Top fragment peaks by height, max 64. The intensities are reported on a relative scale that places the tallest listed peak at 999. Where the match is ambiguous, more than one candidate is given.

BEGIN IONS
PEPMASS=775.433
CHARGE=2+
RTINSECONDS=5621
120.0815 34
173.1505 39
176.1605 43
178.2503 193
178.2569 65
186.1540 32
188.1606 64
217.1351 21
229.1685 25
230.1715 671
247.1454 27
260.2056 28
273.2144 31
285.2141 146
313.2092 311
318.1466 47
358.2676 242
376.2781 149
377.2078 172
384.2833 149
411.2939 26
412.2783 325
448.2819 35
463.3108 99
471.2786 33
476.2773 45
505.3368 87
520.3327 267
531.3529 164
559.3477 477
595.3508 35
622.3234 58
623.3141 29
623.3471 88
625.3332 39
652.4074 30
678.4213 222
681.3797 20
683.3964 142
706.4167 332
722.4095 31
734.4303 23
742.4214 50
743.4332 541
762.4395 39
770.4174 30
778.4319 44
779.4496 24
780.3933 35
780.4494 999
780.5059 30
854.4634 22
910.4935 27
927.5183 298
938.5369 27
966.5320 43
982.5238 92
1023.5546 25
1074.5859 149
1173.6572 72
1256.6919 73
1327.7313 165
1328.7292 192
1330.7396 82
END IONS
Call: (+229.16)-M(+15.99)VFFPYGSK(+229.16)
Certainty: 0.99
PTMs: a TMT 6/10/11-plex tag on the N-terminus, oxidation on M1 and a TMT 6/10/11-plex tag on K9
Molecular formula: C69[13C]8H114N12[15N]2O17S
Bond coverage: 8 of 8
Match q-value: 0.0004
Taxon: Desulfitobacterium hafniense
Precursor neutral mass: 1548.851 Da
Residues the ladder does not order: none
Fragment ions: 120.0815 (immonium F), 230.1715 (intact tag), 318.1466 (internal PYG), 358.2676 (y1-18), 376.2781 (y1), 377.2078 (b1), 412.2783 (b2-64), 448.2819 (a2), 463.3108 (y2), 476.2773 (b2), 520.3327 (y3), 559.3477 (b3-64), 595.3508 (a3), 623.3471 (b3), 683.3964 (y4), 706.4167 (b4-64), 742.4214 (a4), 743.4332 (precursor-64^2), 762.4395 (y5-18), 770.4174 (b4), 780.4494 (y5), 910.4935 (y6-17), 927.5183 (y6), 966.5320 (b6-64), 1023.5546 (b7-64), 1074.5859 (y7), 1173.6572 (y8)

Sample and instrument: The sample was sourced from Desulfitobacterium hafniense DCB-2. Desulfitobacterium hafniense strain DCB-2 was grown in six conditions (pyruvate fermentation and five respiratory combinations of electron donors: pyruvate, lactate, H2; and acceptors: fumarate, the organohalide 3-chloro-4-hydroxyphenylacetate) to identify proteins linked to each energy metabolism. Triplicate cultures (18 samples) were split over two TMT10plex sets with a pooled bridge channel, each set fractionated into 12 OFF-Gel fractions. Sample details: strain: DCB-2; material: cells; extract: OFF-Gel peptide fraction; fraction: 12. The proteins had been digested by trypsin. Instrument: Orbitrap Fusion Lumos, HCD.